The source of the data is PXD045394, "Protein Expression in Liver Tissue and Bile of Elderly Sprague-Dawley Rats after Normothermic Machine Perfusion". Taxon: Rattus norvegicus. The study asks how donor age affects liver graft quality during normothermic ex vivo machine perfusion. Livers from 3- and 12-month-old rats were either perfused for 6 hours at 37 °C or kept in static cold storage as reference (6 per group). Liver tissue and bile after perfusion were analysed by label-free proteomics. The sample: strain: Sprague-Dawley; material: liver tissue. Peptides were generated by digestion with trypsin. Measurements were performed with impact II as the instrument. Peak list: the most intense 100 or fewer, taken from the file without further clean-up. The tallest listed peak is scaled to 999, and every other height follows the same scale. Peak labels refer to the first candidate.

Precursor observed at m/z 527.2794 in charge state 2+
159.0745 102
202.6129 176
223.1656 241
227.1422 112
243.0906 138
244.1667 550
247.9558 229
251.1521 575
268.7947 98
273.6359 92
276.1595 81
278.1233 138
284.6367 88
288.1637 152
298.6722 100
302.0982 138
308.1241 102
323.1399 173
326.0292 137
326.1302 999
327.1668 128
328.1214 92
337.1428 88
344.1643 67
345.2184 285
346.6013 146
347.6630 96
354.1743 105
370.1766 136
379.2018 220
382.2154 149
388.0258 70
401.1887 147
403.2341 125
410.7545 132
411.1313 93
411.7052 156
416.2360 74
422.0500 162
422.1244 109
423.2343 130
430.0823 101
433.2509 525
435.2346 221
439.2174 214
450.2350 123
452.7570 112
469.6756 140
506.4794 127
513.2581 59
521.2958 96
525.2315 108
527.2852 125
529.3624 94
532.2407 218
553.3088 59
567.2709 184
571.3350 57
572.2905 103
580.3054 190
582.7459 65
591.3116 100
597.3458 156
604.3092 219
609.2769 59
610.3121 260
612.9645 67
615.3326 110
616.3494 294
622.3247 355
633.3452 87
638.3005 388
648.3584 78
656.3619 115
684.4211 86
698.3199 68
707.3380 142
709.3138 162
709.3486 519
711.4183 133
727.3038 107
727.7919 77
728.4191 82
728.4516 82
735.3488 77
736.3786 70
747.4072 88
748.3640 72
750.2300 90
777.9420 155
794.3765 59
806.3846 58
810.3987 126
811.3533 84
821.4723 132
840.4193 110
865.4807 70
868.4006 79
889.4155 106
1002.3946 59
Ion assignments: y2 (244.1667), y3 (345.2184), y7 (728.4191), y8 (865.4807), y8(2+) (433.2509), b3 (326.1302), b4 (439.2174), b5 (567.2709), b6 (638.3005), b7 (709.3486), b8 (810.3987), y2-NH3 (227.1422), y6-H2O (597.3458), y7-NH3 (711.4183), b3-H2O (308.1241), a6 (610.3121), prec(2+) (527.2852)
Leading candidate: GMHLQAATPK
Posterior probability: 99%
Modifications: none | Chemical formula: C45H76N14O13S | Monoisotopic mass: 1052.5437 Da | Precursor error: +0.5 ppm | From protein: Ornithine transcarbamylase, mitochondrial (Otc, P00481) | Organism: Rattus norvegicus | Residues whose order the peaks leave open: G1-M2, P9-K10